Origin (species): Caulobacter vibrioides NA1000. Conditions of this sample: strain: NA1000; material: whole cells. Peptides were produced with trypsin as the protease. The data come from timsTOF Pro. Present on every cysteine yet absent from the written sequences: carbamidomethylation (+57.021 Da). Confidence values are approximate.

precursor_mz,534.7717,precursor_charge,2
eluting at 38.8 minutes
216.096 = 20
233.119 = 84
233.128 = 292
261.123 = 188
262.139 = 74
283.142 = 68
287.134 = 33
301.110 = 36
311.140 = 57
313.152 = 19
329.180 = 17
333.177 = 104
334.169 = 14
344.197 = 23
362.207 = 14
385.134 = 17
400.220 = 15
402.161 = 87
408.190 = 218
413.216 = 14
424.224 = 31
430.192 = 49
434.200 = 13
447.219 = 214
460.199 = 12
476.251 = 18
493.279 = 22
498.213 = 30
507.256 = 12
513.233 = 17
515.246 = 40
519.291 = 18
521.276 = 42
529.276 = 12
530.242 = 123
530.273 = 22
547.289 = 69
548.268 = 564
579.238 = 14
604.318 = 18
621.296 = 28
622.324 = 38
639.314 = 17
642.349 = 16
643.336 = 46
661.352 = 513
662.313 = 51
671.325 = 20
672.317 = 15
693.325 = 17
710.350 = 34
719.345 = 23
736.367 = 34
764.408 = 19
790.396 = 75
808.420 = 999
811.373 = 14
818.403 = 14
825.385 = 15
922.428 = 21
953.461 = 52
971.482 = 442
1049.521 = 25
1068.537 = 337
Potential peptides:
  PYFITNADK (very strong, 99%)
Modifications: none
Theoretical neutral mass: 1067.5288 Da
Error: +0.1 ppm
From protein: Chaperonin GroEL (groEL, B8H163)
Protein's organism: Caulobacter vibrioides
Precursor neutral mass: 1067.529 Da
Order not shown by the fragments: none
Peak identities:
int(TN)	216.096
a2	233.128
b2	261.123
y2	262.139
int(YF-CO)	283.142
int(TNA)	287.134
int(YF)	311.140
int(ITN)	329.180
y3	333.177
int(FIT-H2O)	344.197
int(FIT)	362.207
int(ITNA)	400.220
int(TNAD)	402.161
b3	408.190
int(YFI)	424.224
y4-NH3	430.192
y4	447.219
int(FITN)	476.251
a4	493.279
b4	521.276
y5	548.268
b5-H2O	604.318
b5	622.324
y6-H2O	643.336
y6	661.352
b6-NH3	719.345
b6	736.367
y7	808.420
b8	922.428
y8	971.482
precursor	1068.537